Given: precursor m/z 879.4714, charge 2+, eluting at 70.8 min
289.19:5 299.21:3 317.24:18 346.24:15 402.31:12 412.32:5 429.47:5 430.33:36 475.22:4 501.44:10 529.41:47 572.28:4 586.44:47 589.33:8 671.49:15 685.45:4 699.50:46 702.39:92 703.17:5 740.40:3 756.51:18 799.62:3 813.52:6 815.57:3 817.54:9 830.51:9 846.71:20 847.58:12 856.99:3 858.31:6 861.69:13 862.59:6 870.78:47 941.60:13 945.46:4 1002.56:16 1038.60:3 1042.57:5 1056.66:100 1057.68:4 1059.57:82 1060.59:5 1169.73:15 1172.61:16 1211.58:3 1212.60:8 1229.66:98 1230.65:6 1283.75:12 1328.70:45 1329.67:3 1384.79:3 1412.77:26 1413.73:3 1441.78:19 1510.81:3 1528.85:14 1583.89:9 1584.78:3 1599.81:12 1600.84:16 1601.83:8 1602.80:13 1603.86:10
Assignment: [TMT6plex]-SLVGIGGQDLNEGNR
Reliability: near certain, 99%
PTMs: a TMT 6/10/11-plex tag on the N-terminus
Chemical formula: C70[13C]4H125N22[15N]O26
Error: +0.7 ppm
Bonds covered: 14 of 14
Species: Homo sapiens
Neutral mass: 1756.928 Da
Residues whose order the peaks leave open: none
Peaks accounted for:
289.19  y2
317.24  b1
346.24  y3
402.31  a2
412.32  b2-H2O
430.33  b2
475.22  y4
501.44  a3
529.41  b3
572.28  y5-NH3
586.44  b4
589.33  y5
671.49  a5
685.45  y6-NH3
699.50  b5
702.39  y6
756.51  b6
813.52  b7
817.54  y7
870.78  parent-H2O++
941.60  b8
945.46  y8
1002.56  y9
1038.60  b9-H2O
1042.57  y10-NH3
1056.66  b9
1057.68  b9 13C
1059.57  y10
1060.59  y10 13C
1169.73  b10
1172.61  y11
1211.58  y12-H2O
1212.60  y12-NH3
1229.66  y12
1230.65  y12 13C
1283.75  b11
1328.70  y13
1329.67  y13 13C
1384.79  a12
1412.77  b12
1413.73  b12 13C
1441.78  y14
1583.89  b14
1584.78  b14 13C

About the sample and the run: Biological source: Homo sapiens. Sample details: run type: fraction series; strain: Jurkat; material: cells; health: T-cell acute lymphoblastic leukemia cell line; time: 4 hours; tmt channels: vehicle (DMSO) x3, ALV1 1 µM, ALV2 1 µM; fraction: 8. The protein sample was treated with trypsin for digestion. Mass spectrometer: Orbitrap Fusion Lumos. Fragmentation method: CID. Expect fragment mass errors of up to 0.5 m/z.